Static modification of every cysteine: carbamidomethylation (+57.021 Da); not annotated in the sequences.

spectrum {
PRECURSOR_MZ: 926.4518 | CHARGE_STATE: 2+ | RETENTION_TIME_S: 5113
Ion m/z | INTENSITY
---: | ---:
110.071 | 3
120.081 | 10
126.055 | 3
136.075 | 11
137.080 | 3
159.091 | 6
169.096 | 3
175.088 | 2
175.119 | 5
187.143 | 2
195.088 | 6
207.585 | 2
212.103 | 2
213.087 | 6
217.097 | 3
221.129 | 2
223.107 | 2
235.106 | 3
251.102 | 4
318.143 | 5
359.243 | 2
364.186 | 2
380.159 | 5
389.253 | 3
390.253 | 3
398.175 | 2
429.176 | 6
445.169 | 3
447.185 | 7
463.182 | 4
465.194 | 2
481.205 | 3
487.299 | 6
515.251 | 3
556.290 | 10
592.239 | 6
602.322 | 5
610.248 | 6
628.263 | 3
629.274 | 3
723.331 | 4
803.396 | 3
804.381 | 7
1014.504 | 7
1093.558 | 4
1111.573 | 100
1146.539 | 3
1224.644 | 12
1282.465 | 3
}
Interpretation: ETFSYLPPLSDDQIAR (prob. 99%)
PTMs: none
Calculated monoisotopic mass: 1850.9050 Da
Mass error: -8.6 ppm
Matched intensity: 72%
Bonds covered: 9 of 15
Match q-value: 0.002
Neutral mass: 1850.889 Da
Cleavage: one end was not made by the enzyme
Order taken from the database: E1-S4, P8-L9, S10-D11, I14-A15
Peak annotations:
F immonium 120.081
Y immonium 136.075
Y immonium isotope 137.080
y1 175.119
b2-H2O 213.087
int FS-H2O 217.097
int SY-CO 223.107
int FS 235.106
int SY 251.102
y3 359.243
int SYL 364.186
b4-H2O 447.185
b4 465.194
y4 487.299
y10^2+ 556.290
y5 602.322
b5-H2O 610.248
b5 628.263
b6-H2O 723.331
y7 804.381
y9 1014.504
y10-H2O 1093.558
y10 1111.573
y11 1224.644

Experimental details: The study covers Physcomitrium patens and Arabidopsis thaliana. Enzymatic digestion was performed using trypsin. Run on Q Exactive.